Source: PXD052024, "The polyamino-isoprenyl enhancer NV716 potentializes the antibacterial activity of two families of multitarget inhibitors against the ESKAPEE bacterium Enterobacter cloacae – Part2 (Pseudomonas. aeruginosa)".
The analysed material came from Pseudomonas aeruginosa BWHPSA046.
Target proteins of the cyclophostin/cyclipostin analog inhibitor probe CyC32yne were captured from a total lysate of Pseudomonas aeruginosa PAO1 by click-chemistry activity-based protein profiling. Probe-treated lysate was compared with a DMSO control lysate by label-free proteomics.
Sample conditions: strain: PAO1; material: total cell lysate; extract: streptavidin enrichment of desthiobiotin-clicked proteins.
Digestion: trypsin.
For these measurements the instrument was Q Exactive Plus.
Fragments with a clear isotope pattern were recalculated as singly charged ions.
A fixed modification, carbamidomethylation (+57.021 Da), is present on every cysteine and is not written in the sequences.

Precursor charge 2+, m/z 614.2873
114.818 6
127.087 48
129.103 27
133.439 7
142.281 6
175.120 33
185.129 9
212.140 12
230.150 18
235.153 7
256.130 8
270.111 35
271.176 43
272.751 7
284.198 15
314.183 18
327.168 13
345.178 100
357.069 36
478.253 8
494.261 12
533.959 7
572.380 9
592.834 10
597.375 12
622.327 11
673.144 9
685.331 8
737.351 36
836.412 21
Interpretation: KLMETGDYDR 60%
Precursor neutral mass: 1226.560 Da
Interpreted peaks: 175.120 y(1)